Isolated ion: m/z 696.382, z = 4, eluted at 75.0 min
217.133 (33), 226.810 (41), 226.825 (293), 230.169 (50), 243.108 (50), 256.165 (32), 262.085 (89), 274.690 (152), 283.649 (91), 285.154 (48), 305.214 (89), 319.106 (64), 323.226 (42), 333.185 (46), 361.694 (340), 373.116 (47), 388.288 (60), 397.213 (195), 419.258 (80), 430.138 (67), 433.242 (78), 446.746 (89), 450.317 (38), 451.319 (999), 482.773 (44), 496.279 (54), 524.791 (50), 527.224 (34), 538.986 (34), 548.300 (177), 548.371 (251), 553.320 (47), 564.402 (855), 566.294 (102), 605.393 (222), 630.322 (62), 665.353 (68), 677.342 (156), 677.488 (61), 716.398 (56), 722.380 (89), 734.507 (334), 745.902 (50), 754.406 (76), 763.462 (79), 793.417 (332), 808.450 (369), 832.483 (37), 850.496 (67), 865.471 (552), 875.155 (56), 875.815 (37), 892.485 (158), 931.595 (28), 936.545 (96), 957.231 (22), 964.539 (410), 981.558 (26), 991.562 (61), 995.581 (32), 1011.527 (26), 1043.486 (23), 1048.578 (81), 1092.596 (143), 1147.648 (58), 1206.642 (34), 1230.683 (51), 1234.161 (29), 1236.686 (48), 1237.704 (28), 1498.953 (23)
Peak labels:
- VVG internal, 256.17
- y2 2+, 274.69
- GVQ internal, 285.15
- cleaved tag, 305.21
- b1, 419.26
- y1, 451.32
- y2, 548.37
- b2, 566.29
- y3, 605.39
- b3, 665.35
- b4, 722.38
- y13-NH3 2+, 745.90
- y13 2+, 754.41
- y5, 763.46
- b5, 793.42
- y6-H2O, 832.48
- y6, 850.50
- b6, 892.49
- b7, 991.56
- b8, 1048.58
- b9, 1147.65
Proposed sequence: [+304.2071]-NM[+15.9949]VGAVVGVQPFGGEGLSGTGPK[+304.2071] [near certain]
Calculated mass: 2781.4980 Da; Bonds covered: 15 of 22; Precursor neutral mass: 2781.499 Da; Residues the ladder does not order: P11-L17, G19-T20
Probably co-isolated: [+304.2071]-NEFLGVQNM[+15.9949]GLIK[+304.2071], 3+, precursor 696.40. Ions: b2 548.30, y2 564.40, y3 677.49, y4 734.51, b4 808.45, b5 865.47, b6 964.54, y6 995.58, b7 1092.60, b8 1206.64

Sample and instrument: Enzymatic digestion was performed using trypsin. The experiment used Orbitrap Fusion Lumos as its mass spectrometer.